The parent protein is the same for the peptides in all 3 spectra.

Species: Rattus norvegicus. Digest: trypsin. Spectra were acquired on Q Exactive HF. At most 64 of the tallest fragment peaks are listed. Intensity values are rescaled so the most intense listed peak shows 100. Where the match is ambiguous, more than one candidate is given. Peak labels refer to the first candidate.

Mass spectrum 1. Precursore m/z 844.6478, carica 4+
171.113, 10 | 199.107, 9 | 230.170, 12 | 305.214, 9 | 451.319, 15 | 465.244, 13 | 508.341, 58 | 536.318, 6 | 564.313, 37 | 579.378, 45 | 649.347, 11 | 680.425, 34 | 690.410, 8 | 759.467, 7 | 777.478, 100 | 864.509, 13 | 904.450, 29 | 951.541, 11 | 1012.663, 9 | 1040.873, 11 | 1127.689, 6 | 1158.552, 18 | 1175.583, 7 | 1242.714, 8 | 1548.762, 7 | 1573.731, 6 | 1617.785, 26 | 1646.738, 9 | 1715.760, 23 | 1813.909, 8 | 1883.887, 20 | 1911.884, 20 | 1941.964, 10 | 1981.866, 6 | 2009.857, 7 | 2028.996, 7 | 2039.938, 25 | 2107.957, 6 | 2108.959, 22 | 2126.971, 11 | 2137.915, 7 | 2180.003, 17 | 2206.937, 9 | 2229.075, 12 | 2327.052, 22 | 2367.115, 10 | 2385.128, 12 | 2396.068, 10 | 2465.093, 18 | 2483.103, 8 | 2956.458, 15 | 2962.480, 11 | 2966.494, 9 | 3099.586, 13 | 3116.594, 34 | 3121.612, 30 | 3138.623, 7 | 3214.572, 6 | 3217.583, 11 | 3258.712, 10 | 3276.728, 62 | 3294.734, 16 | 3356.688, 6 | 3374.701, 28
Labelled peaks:
y1	451.319
y2	508.341
y3	579.378
y4	680.425
y5	777.478
y6	864.509
y7	951.541
b1	465.244
b2	564.313
b5	904.450
b11	1646.738
b14	2009.857
b15	2137.915
y5-H2O	759.467
b8-H3PO4	1158.552
b11-H3PO4	1548.762
b12-H3PO4	1715.760
b14-H3PO4	1911.884
b15-H3PO4	2039.938
b16-H3PO4	2126.971
b16-H2O	2206.937
b18-H3PO4	2327.052
a2	536.318
a14	1981.866
internal PT-CO	171.113
internal PT	199.107
tag ion	305.214
Proposed peptide: [+304.2071]-C[+57.0215]VPQDGQS[+79.9663]PHRS[+79.9663]PVQSAESSPTAGK[+304.2071] [98%]

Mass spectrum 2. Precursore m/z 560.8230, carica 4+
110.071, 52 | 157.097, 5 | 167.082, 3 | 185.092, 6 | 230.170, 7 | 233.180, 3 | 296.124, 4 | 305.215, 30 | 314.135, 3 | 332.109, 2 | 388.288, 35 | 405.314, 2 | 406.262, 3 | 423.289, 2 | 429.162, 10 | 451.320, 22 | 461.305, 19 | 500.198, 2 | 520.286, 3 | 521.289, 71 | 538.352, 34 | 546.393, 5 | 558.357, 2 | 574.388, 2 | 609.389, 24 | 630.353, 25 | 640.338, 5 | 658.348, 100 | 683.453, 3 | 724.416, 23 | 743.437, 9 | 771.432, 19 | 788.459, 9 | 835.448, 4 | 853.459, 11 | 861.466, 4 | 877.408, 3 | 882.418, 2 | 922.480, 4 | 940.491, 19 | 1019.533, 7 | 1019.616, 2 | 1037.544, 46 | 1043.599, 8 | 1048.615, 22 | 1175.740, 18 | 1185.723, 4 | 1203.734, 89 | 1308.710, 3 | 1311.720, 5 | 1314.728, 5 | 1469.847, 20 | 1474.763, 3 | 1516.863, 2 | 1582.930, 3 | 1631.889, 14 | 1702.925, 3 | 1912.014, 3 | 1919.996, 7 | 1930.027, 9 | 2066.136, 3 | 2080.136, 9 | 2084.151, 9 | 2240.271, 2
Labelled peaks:
y1	451.320
y2	538.352
y3	609.389
y4	724.416
y5	853.459
y6	940.491
y7	1037.544
y8	1469.847
y9	1582.930
b1	406.262
b2	521.289
b3	658.348
b4	771.432
b5	1203.734
b8	1516.863
b9	1631.889
b10	1702.925
y5-H2O	835.448
y6-H2O	922.480
y7-H2O	1019.533
b3-H2O	640.338
b5-H2O	1185.723
a3	630.353
a4	743.437
a5	1175.740
parent	2240.271
internal PS-CO	157.097
internal PS-H2O	167.082
internal PS	185.092
internal PSE-H2O	296.124
internal PSE	314.135
internal SED	332.109
internal PSED	429.162
internal PSEDA	500.198
internal LK[+304.2071]	546.393
internal HLK[+304.2071]	683.453
imm(H)	110.071
tag ion	305.215
Proposed peptide: [+304.2071]-TDHLK[+304.2071]PSEDASK[+304.2071] [99%]

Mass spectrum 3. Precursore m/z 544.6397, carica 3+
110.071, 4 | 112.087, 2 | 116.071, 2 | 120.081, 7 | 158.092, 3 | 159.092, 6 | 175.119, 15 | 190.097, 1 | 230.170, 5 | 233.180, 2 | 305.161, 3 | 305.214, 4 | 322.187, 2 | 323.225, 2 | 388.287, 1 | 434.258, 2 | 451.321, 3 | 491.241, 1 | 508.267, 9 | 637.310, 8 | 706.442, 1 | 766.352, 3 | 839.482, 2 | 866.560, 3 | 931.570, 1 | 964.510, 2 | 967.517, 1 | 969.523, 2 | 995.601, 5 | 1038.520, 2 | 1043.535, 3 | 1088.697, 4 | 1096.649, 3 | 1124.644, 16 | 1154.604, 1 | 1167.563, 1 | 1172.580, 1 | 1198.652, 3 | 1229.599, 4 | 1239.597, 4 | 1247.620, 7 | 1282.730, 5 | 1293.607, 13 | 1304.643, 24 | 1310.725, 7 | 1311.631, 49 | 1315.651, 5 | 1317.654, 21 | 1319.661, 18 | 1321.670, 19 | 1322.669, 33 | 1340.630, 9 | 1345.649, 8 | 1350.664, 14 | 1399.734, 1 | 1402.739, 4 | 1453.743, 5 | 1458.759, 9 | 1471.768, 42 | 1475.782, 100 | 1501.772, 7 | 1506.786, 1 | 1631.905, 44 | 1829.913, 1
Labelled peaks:
y1	175.119
y2	322.187
y3	508.267
y4	637.310
y5	766.352
y6	1198.652
b1	434.258
b2	866.560
b3	995.601
b4	1124.644
b5	1310.725
y1-NH3	158.092
y2-NH3	305.161
y3-NH3	491.241
a4	1096.649
a5	1282.730
parent	1631.905
imm(R-NH3)	112.087
imm(F)	120.081
imm(W)	159.092
tag ion	305.214
Proposed peptide: [+304.2071]-EK[+304.2071]EEWFR [99%]

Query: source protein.
Testis expressed 2 (Tex2, G3V9L1).

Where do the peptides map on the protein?
TDHLKPSEDASK (366-377), EKEEWFR (693-699), CVPQDGQSPHRSPVQSAESSPTAGK (780-804).

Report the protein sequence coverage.
Coverage by residue: 44 of 1122 (4%).